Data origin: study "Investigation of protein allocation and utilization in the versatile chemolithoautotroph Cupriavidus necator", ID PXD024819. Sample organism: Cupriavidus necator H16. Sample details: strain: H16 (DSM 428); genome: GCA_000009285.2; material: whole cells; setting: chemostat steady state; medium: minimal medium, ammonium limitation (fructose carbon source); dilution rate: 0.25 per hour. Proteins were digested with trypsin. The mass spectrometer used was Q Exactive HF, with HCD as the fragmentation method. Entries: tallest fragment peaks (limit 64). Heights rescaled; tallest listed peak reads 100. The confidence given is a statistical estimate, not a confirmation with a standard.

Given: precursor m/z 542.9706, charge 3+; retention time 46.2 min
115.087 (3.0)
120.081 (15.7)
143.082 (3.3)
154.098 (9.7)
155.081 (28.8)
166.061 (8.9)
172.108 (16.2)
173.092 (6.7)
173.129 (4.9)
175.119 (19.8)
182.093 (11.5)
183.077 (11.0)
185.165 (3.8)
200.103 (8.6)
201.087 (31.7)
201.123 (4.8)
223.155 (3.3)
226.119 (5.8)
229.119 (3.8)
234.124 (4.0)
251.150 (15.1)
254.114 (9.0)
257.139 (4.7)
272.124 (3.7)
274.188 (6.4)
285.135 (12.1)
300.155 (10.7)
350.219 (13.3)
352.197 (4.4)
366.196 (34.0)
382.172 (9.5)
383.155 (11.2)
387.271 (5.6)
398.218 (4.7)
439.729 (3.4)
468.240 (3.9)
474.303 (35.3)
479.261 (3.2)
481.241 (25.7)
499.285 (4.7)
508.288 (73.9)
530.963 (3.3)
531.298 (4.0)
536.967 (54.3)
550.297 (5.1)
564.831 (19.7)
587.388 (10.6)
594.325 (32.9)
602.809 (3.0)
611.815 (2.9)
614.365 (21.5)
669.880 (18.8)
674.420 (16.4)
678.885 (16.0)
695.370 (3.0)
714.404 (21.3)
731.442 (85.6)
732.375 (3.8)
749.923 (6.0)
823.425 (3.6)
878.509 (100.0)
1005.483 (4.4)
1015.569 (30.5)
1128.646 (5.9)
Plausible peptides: {"QAAEVIHFGSISLVR": 0.99}
Calculated mass: 1625.8889 Da
Precursor mass error: +0.6 ppm
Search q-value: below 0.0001
Protein: Carbohydrate kinase (frcK, Q0K134)
Species: Cupriavidus necator
Annotation:
m/z 878.509: y8
m/z 731.442: y7
m/z 508.288: y9^2
m/z 536.967: prec-H2O^3
m/z 474.303: y4
m/z 366.196: b7-H2O^2
m/z 594.325: b6-H2O
m/z 201.087: AE internal
m/z 1015.569: y9
m/z 481.241: b5-H2O
m/z 614.365: y11^2
m/z 714.404: y13^2
m/z 175.119: y1
m/z 564.831: y10^2
m/z 669.880: y12-H2O^2
m/z 674.420: y6
m/z 172.108: a2
m/z 678.885: y12^2
m/z 120.081: imm F
m/z 251.150: IH internal
m/z 350.219: VIH internal
m/z 285.135: HF internal
m/z 182.093: b2-H2O
m/z 383.155: b4-NH3
m/z 183.077: b2-NH3
m/z 300.155: AEV internal
m/z 587.388: y5
m/z 382.172: b4-H2O
m/z 254.114: b3-NH3
m/z 200.103: b2
m/z 173.092: AE-CO internal
m/z 274.188: y2
m/z 749.923: y14^2
m/z 1128.646: y10
m/z 387.271: y3
m/z 173.129: SI-CO internal
m/z 201.123: SI internal
m/z 398.218: IHF internal
m/z 499.285: y9-H2O^2
m/z 257.139: HF-CO internal
m/z 468.240: b9-H2O^2
m/z 732.375: b7-NH3
m/z 229.119: EV internal
m/z 272.124: AAE internal
m/z 439.729: b8-H2O^2
m/z 143.082: AA internal
m/z 223.155: IH-CO internal
m/z 479.261: EVIH internal
m/z 115.087: AA-CO internal
m/z 611.815: b12-H2O^2